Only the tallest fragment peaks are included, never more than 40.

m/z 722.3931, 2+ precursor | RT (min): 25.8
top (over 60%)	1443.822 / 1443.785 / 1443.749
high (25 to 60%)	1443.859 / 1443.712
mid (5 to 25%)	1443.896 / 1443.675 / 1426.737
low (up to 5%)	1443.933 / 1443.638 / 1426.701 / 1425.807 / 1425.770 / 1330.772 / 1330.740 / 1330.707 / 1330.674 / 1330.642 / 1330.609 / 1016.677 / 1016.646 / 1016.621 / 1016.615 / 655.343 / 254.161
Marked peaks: 655.34 -> y7+, 254.16 -> b2+, 1443.79 -> parent+
Call: RPRPGGPAPGPNTGL - uncertain
Precursor neutral mass: 1442.772 Da

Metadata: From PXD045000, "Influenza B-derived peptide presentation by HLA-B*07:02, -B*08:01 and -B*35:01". Origin (species): Homo sapiens. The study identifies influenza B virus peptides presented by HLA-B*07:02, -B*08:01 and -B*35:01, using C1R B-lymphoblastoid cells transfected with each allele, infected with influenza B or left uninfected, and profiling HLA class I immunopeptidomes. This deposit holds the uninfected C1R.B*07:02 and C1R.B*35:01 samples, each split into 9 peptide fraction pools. Sample details: strain: C1R.B*07:02; material: B-lymphoblastoid cells; genotype: transfected with HLA-B*07:02; treatment: uninfected; extract: HLA class I peptides immunopurified with W6/32 antibody; fraction: pool 1. Digestion: none; peptides measured without protease treatment. The mass spectrometer used for acquisition was Q Exactive.